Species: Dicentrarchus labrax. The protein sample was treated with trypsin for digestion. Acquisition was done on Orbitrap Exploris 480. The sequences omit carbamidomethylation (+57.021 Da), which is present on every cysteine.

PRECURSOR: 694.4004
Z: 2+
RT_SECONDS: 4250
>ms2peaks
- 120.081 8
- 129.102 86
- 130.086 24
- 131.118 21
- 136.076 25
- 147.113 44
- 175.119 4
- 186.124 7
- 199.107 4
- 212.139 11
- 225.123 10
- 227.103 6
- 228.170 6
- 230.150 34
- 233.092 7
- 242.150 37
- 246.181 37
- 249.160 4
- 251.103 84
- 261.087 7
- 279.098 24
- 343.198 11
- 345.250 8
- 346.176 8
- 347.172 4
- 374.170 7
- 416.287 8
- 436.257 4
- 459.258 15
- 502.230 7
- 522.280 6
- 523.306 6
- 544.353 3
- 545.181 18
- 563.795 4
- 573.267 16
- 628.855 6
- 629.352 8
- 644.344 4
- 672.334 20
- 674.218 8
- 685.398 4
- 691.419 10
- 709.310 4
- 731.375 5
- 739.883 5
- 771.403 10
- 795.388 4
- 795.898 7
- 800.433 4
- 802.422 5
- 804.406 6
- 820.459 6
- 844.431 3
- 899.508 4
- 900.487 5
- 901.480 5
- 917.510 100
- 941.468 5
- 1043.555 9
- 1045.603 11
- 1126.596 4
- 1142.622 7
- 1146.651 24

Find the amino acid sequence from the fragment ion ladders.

The precursor's neutral mass is 1386.786 Da, given m/z 694.4004 and charge 2+.

y ions in order from the C-terminus, measured from water plus a proton (19.018):
y1 147.113: +128.095 = K
y2 246.181: +99.068 = V
y3 345.250: +99.069 = V
y4 416.287: +71.037 = A
y6 691.419: +275.132 = tentatively F + Q, or K + M(+15.99), order unknown
y7 820.459: +129.040 = E
y8 917.510: +97.051 = P
y9 1045.603: +128.093 = K
y10 1146.651: +101.048 = T
From the final y ion to the full peptide (MH+): 241.14 = tentatively L/I + Q, order unknown

Here is the b series, read from the N-terminus and starting from a proton (1.007):
b2 242.150: +241.143 = tentatively L/I + Q, order unknown
b3 343.198: +101.048 = T
b? 1043.555: +700.357 = residues not identified by this step
b? 1142.622: +99.067 = V
From the last b ion up to MH+ less water: 227.16 = tentatively K + V, order unknown

Result: [241.143]TKPE[275.132]AVVK, incomplete where a mass is shown.

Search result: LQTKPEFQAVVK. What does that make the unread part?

241.143 = LQ (calculated 241.143)
275.132 = FQ (calculated 275.127)
The peptide's calculated mass is 1386.787 Da.

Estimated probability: 0.99
Peak annotations:
Imm-F: 120.081
y1-H2O: 129.102
y1-NH3: 130.086
y1: 147.113
int(PE-CO): 199.107
int(TK-H2O): 212.139
b2-NH3: 225.123
int(PE): 227.103
y2-H2O: 228.170
int(TK): 230.150
b2: 242.150
y2: 246.181
b3: 343.198
y3: 345.250
int(FQA): 347.172
int(PEF): 374.170
y4: 416.287
y8²⁺: 459.258
int(PEFQ): 502.230
b9²⁺: 522.280
y9²⁺: 523.306
int(PEFQA): 573.267
y11-H2O²⁺: 628.855
y11-NH3²⁺: 629.352
int(PEFQAV): 672.334
prec-H2O²⁺: 685.398
y6: 691.419
y7: 820.459
y8-H2O: 899.508
y8-NH3: 900.487
y8: 917.510
b9: 1043.555
y9: 1045.603
b10: 1142.622
y10: 1146.651